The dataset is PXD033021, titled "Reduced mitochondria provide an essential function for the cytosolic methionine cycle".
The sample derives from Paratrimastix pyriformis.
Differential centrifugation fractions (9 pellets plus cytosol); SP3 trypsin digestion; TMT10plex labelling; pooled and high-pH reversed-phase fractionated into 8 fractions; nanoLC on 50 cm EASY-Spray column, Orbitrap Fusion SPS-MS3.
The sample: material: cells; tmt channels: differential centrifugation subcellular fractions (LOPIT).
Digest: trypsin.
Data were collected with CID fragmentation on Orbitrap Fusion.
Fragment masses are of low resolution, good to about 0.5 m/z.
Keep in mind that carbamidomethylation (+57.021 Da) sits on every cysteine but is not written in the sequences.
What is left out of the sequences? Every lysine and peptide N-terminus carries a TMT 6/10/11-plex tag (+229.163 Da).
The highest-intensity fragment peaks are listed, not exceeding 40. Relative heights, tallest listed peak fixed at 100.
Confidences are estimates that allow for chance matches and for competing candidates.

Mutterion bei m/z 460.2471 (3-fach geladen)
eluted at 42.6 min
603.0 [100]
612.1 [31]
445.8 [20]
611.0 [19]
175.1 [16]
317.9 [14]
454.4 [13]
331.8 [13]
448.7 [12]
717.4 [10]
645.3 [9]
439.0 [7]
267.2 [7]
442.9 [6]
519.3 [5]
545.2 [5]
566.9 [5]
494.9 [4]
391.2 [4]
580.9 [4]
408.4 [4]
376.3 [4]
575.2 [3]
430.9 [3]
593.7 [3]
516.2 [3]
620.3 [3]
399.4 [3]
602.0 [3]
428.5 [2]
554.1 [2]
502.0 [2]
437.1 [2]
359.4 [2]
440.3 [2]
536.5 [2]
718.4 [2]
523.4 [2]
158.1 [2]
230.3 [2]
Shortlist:
1) FREPTQTDR (confident, 99%)
Molecular formula: C56[13C]4H96N17[15N]O19 | Calculated mass: 1377.7204 Da | Error: -0.6 ppm | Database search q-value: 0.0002 | Protein: Flagellar radial spoke protein 3 (PAPYR_2867, A0ABQ8UPC0) | Neutral mass: 1377.719 Da
Fragment annotation:
- 158.1: y1-NH3
- 175.1: y1
- 331.8: b3++
- 359.4: y6++
- 391.2: y3
- 430.9: b5++
- 454.4: parent-H2O+++
- 494.9: b6++
- 502.0: y8++
- 519.3: y4
- 603.0: b8++
- 620.3: y5
- 645.3: b3-NH3
- 717.4: y6
- 718.4: y6 isotope